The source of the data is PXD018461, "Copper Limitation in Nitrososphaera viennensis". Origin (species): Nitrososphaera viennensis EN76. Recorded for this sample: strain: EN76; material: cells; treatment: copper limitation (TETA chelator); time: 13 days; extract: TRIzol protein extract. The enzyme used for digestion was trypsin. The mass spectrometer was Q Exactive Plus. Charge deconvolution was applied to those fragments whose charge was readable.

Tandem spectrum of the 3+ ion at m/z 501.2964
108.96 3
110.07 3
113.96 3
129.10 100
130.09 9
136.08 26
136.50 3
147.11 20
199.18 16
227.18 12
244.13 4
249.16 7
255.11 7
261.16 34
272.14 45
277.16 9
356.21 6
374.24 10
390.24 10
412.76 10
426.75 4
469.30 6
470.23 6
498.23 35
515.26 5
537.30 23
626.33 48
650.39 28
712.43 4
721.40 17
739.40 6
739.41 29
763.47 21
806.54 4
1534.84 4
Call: RDPEKLLLYLNK, 99%
Elemental formula: C69H116N18O19
Error: +0.6 ppm
Share of listed intensity explained: 90%
Bonds covered: 9 of 11
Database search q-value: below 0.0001
Protein's organism: Nitrososphaera viennensis
Order not fixed by the main ion series: R1-D2, P3-E4
Ions assigned: y1-H2O = 129.10, y1-NH3 = 130.09, imm Y = 136.08, y1 = 147.11, int(LL-CO) = 199.18, int(LL) = 227.18, y2-NH3 = 244.13, int(LY-CO) = 249.16, b2-NH3 = 255.11, y2 = 261.16, b2 = 272.14, int(LY) = 277.16, y3 = 374.24, int(LLY) = 390.24, b7++ = 426.75, a4 = 470.23, b4 = 498.23, y4 = 537.30, b5 = 626.33, y5 = 650.39, b6-H2O = 721.40, b6 = 739.41, y6 = 763.47